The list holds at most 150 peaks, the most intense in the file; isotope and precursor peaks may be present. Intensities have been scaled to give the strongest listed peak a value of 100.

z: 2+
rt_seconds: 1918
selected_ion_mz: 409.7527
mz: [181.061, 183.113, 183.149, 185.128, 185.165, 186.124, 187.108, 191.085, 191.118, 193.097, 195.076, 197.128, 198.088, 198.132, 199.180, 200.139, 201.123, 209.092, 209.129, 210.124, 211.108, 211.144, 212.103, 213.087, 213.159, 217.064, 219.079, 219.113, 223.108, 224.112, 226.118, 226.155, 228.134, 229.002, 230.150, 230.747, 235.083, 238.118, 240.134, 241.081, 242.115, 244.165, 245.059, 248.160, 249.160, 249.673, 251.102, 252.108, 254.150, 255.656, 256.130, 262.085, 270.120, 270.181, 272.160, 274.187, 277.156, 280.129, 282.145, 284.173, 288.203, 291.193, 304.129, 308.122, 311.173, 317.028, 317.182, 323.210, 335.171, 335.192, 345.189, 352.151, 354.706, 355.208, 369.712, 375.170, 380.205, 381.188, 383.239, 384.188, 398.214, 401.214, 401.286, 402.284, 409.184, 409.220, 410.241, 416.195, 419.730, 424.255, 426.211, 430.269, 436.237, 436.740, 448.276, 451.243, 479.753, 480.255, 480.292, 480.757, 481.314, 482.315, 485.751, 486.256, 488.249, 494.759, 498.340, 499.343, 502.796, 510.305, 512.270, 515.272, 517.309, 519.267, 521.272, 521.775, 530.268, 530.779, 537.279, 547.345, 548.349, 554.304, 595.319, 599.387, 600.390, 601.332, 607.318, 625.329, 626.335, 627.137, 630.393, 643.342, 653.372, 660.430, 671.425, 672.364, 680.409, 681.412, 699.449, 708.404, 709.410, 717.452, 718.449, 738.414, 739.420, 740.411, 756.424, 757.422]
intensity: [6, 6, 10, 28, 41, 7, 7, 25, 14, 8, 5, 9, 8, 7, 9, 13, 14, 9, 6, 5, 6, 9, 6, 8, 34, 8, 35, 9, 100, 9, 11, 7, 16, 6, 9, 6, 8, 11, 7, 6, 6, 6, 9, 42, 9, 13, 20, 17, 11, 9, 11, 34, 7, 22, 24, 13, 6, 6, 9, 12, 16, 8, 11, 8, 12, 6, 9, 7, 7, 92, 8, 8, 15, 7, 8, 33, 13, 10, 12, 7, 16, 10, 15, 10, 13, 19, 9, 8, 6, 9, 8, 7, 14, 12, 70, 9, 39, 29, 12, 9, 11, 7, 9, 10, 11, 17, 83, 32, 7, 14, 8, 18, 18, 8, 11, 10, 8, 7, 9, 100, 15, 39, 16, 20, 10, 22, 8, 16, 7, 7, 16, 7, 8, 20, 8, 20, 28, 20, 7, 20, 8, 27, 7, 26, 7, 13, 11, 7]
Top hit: TGIVLSTK (near certain)
Mods: none; Formula: C36H67N9O12; Bond coverage: 6 of 7; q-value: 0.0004; Source protein: TIGR01777 family protein (CT0131, Q8KG37); Residues: 175-182; Taxon: Chlorobaculum tepidum
Marked peaks:
248.16,y(2)
335.19,y(3)
448.28,y(4)
547.35,y(5)
660.43,y(6)
717.45,y(7)
272.16,b(3)
230.15,y(2)-H2O
317.18,y(3)-H2O
430.27,y(4)-H2O
254.15,b(3)-H2O
244.17,a(3)
270.18,int(GIV)
548.35,y(5) M+1
Looks chimeric with: M[+15.9949]NIISVGVNHK, charge 3, m/z 409.89; its peaks: b(2) 262.09, y(2) 284.17, b(3) 375.17, y(3) 398.21, y(5) 554.30, y(6) 653.37

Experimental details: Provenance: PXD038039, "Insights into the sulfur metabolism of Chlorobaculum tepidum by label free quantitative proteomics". The sample was taken from Chlorobaculum tepidum TLS. The peptides come from proteins digested with trypsin. Fragmentation mode: HCD.